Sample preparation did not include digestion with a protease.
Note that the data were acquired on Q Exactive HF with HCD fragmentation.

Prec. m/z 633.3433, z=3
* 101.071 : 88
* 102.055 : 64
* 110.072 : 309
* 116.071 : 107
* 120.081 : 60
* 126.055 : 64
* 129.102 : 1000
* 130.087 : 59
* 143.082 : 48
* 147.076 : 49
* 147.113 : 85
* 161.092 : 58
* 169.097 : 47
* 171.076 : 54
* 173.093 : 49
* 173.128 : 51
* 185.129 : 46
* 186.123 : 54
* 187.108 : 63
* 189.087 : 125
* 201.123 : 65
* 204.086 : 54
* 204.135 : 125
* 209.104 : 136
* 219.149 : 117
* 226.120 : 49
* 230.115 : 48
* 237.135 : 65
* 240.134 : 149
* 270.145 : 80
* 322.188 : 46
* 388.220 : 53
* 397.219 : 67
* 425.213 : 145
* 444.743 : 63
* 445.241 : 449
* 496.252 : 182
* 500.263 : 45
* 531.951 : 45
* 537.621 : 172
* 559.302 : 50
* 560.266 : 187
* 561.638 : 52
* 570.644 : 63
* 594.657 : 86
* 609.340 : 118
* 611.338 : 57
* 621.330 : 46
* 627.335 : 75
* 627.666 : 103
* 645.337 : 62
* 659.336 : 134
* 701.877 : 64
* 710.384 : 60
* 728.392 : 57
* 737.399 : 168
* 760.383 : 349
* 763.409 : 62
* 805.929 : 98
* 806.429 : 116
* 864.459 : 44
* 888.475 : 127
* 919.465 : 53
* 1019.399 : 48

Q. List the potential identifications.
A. STVHAITATQKTVDGPSGK (90%)

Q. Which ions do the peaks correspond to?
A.
m/z 101.07: Imm-Q
m/z 110.07: Imm-H
m/z 129.10: y(1)-H2O
m/z 130.09: y(1)-NH3
m/z 147.11: y(1)
m/z 161.09: a(2)
m/z 171.08: b(2)-H2O
m/z 173.09: int. TA
m/z 173.13: int. TV-CO
m/z 185.13: int. AI
m/z 186.12: y(2)-H2O
m/z 187.11: y(2)-NH3
m/z 189.09: b(2)
m/z 201.12: int. TV
m/z 204.14: y(2)
m/z 209.10: int. HA
m/z 230.12: int. TQ
m/z 237.14: int. VH
m/z 270.15: b(3)-H2O
m/z 322.19: int. HAI
m/z 388.22: y(4)
m/z 397.22: a(4)
m/z 425.21: b(4)
m/z 444.74: y(9)²⁺
m/z 445.24: y(5)
m/z 496.25: b(5)
m/z 500.26: y(10)-NH3²⁺
m/z 537.62: y(16)³⁺
m/z 559.30: y(11)²⁺
m/z 560.27: y(6)
m/z 570.64: y(17)³⁺
m/z 609.34: b(6)
m/z 611.34: b(12)-H2O²⁺
m/z 627.34: prec-H2O³⁺
m/z 627.67: prec-NH3³⁺
m/z 645.34: y(13)²⁺
m/z 659.34: y(7)
m/z 701.88: y(14)²⁺
m/z 710.38: b(7)
m/z 728.39: y(15)-H2O²⁺
m/z 737.40: y(15)²⁺
m/z 760.38: y(8)
m/z 763.41: b(8)-H2O
m/z 805.93: y(16)²⁺
m/z 806.43: y(16)²⁺+i
m/z 864.46: b(9)-H2O
m/z 888.48: y(9)